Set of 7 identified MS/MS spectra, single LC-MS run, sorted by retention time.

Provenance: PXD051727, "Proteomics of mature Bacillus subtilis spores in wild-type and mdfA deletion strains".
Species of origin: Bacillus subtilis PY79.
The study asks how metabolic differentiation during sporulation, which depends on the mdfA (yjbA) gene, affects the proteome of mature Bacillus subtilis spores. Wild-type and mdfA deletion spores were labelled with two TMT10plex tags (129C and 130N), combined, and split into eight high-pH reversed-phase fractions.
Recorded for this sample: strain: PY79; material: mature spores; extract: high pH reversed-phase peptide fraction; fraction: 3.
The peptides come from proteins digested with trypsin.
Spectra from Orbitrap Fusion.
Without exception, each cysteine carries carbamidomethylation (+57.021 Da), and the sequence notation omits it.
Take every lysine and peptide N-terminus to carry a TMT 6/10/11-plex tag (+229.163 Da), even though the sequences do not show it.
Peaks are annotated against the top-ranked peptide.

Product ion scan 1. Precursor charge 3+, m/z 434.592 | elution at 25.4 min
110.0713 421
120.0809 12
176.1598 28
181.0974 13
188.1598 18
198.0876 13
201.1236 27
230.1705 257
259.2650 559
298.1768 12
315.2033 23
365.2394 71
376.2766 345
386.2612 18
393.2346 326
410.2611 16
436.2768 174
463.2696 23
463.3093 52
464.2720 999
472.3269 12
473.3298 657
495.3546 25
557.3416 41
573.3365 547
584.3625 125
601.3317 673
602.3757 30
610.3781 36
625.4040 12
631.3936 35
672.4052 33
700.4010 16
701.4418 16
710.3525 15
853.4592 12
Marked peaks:
ion	m/z
H immonium	110.07
tag ion	230.17
a1	365.24
y1	376.28
b1	393.23
a2	436.28
b2	464.27
y2	473.33
a3	573.34
y3-H2O	584.36
b3	601.33
y3	602.38
a4	672.41
b4	700.40
y4	701.44
First choice: YAHVEPK 99%
Chemical formula: C55[13C]8H98N12[15N]2O15; Organism: Bacillus subtilis; Precursor neutral mass: 1300.754 Da

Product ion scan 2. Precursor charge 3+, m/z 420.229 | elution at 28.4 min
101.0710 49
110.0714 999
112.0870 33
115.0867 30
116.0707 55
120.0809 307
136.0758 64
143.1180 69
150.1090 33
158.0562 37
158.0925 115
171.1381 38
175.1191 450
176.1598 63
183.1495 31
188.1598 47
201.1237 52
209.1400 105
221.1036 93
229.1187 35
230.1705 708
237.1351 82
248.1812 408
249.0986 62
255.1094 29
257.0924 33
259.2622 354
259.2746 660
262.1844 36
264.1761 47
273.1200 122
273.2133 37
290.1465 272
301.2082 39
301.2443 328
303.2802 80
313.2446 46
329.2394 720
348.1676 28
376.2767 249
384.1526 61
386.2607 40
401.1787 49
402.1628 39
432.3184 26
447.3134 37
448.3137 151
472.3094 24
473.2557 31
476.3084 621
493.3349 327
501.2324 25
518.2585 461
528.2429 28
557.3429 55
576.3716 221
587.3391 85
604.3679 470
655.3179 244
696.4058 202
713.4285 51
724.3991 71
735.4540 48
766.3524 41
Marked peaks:
ion	m/z
Q immonium	101.07
H immonium	110.07
R-NH3 immonium	112.09
F immonium	120.08
y1-NH3	158.09
y1	175.12
internal VE-CO	201.12
internal HV-CO	209.14
internal VE	229.12
tag ion	230.17
internal HV	237.14
y2-NH3	273.12
y2	290.15
a1	301.24
b1	329.24
y3-H2O	401.18
y3-NH3	402.16
a2	448.31
b2	476.31
y4-NH3	501.23
y4	518.26
a3	576.37
b3-NH3	587.34
b3	604.37
y5	655.32
b4-NH3	724.40
y6-NH3	766.35
First choice: VFQHVEDR 99%
Chemical formula: C53[13C]4H88N15[15N]O16; Organism: Bacillus subtilis; Precursor neutral mass: 1257.665 Da

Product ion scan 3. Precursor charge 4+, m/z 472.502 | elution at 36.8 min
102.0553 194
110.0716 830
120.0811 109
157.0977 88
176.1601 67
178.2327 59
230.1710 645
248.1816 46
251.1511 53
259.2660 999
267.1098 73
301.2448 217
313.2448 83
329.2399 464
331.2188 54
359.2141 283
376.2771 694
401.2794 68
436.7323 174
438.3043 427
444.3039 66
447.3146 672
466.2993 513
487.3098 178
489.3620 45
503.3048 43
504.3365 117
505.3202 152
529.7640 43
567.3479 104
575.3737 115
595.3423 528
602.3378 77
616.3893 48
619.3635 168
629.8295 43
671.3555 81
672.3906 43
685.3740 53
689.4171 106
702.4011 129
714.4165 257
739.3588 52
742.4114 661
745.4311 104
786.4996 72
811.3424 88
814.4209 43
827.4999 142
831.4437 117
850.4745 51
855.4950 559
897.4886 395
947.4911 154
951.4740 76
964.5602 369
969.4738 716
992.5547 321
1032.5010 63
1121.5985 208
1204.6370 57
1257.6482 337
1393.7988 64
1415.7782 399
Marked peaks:
ion	m/z
E immonium	102.06
H immonium	110.07
F immonium	120.08
tag ion	230.17
internal LH	251.15
internal HE	267.11
a1	301.24
b1	329.24
y1	376.28
a2	438.30
b2	466.30
y2-H2O	487.31
y2	505.32
a3	567.35
b3	595.34
y3-NH3	602.34
y3	619.36
y4-CH4SO	702.40
a4	714.42
b4	742.41
a5	827.50
y5-CH4SO	831.44
b5	855.50
a6	964.56
b6	992.55
y6	1032.50
b7	1121.60
b8-CH4SO	1204.64
First choice: VHEFLHEM(ox)NEK 99%
Chemical formula: C78[13C]8H133N19[15N]2O24S; Organism: Bacillus subtilis; Precursor neutral mass: 1885.979 Da

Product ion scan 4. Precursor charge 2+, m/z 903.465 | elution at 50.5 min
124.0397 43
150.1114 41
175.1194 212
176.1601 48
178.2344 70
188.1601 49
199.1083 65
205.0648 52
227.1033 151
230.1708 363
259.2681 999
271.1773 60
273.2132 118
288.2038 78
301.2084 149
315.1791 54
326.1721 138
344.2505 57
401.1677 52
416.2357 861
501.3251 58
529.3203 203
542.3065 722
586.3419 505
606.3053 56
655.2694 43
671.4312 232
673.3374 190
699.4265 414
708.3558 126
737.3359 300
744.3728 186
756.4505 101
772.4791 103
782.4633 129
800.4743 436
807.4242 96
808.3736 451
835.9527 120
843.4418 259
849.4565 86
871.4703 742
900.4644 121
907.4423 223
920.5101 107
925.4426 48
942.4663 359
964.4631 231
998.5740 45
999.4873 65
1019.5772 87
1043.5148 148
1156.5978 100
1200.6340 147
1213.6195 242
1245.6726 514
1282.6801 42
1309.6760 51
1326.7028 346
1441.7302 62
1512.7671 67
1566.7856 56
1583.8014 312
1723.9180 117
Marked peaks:
ion	m/z
y1	175.12
tag ion	230.17
y2-NH3	271.18
a1	273.21
y2	288.20
b1	301.21
internal PTSD	401.17
b2	416.24
a3	501.33
b3	529.32
y5-CH4SO	542.31
b4	586.34
y5	606.31
a5	671.43
b5	699.43
a6	772.48
b6-H2O	782.46
b6	800.47
parent-CH4SO^2	871.47
y9-CH4SO	942.47
b8	998.57
y10-CH4SO	1043.51
y11-CH4SO	1156.60
b10	1200.63
y12-CH4SO	1213.62
y13-CH4SO	1326.70
y14-CH4SO	1441.73
First choice: ADLGLTPTSDGNM(ox)IR 99%
Chemical formula: C72[13C]4H129N20[15N]O27S; Organism: Bacillus subtilis; Precursor neutral mass: 1804.915 Da

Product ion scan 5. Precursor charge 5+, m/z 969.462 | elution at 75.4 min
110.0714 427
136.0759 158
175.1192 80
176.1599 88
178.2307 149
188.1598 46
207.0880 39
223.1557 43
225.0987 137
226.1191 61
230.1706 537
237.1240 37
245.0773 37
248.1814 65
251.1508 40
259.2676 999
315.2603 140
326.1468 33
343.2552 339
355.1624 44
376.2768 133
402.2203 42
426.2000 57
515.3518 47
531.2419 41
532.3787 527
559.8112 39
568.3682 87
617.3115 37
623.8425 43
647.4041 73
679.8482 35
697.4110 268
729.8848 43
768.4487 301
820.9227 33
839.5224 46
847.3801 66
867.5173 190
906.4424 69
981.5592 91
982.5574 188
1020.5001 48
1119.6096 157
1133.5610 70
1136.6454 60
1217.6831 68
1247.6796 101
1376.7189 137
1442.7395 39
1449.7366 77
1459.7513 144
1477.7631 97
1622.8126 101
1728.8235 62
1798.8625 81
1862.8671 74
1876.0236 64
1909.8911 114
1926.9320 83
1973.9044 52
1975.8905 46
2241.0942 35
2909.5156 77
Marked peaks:
ion	m/z
H immonium	110.07
Y immonium	136.08
y1	175.12
tag ion	230.17
a1	315.26
internal TSH	326.15
b1	343.26
internal PQE	355.16
internal PQEA	426.20
y2-NH3	515.35
y2	532.38
b8^2	559.81
b3	568.37
b9^2	623.84
b10-NH3^2	679.85
b4	697.41
b11-H2O^2	729.88
b5	768.45
a6	839.52
b6	867.52
b7	981.56
b12-NH3	1622.81
First choice: LPQEAVNHQETYLNQDELTSHIQAYDEQM(ox)SEYM(ox)NKR 90%
Chemical formula: C201[13C]8H322N54[15N]2O72S2; Organism: Bacillus subtilis; Precursor neutral mass: 4842.274 Da

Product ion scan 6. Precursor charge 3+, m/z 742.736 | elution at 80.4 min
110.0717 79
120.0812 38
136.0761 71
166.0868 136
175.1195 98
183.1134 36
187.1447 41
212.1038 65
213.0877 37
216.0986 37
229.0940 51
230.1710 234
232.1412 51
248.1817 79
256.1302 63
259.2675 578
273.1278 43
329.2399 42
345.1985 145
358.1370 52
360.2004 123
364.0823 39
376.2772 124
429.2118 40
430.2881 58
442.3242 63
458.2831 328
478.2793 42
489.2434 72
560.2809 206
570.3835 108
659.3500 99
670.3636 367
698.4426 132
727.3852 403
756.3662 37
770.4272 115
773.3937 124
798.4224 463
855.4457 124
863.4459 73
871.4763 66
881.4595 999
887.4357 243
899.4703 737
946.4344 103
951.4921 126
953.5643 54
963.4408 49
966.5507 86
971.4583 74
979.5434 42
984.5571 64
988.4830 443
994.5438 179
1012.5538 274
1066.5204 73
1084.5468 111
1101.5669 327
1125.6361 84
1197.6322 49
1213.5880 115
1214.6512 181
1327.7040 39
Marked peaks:
ion	m/z
y1	175.12
internal PD	213.09
internal TN	216.10
internal NN	229.09
tag ion	230.17
y2	232.14
b1	345.20
y3	360.20
internal TNNV	429.21
a2	430.29
b2	458.28
y4	489.24
y5	560.28
y6	659.35
b4	670.36
b5	727.39
y7-NH3	756.37
a6	770.43
y7	773.39
b6	798.42
a7	871.48
b7-H2O	881.46
y8	887.44
b7	899.47
y9-NH3	971.46
a8	984.56
y9	988.48
b8-H2O	994.54
b8	1012.55
y10-NH3	1084.55
y10	1101.57
b9	1125.64
y11-NH3	1197.63
y11	1214.65
First choice: DLPDGATIILTNNVAEQGR 99%
Chemical formula: C92[13C]4H161N26[15N]O33; Organism: Bacillus subtilis; Precursor neutral mass: 2225.186 Da

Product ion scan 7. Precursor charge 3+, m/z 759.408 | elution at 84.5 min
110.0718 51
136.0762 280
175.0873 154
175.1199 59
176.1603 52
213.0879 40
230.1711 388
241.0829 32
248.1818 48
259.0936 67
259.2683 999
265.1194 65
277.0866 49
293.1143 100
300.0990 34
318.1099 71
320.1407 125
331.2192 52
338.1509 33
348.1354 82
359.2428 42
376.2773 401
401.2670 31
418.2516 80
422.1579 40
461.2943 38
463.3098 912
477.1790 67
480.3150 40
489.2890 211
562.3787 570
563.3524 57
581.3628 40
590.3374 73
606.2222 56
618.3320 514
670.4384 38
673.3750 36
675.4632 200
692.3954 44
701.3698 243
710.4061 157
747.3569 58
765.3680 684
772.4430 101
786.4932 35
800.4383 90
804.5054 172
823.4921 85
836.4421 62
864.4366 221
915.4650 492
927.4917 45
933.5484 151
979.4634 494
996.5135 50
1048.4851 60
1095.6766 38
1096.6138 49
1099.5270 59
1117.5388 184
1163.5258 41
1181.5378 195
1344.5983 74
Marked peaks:
ion	m/z
H immonium	110.07
Y immonium	136.08
y1	175.12
tag ion	230.17
y3	359.24
b2	480.32
b3-H2O	563.35
b3	581.36
b4-H2O	692.40
b4	710.41
b5	823.49
First choice: IHTELIETDSTGLYDALR 90%
Chemical formula: C97[13C]4H163N24[15N]O34; Organism: Bacillus subtilis; Precursor neutral mass: 2275.202 Da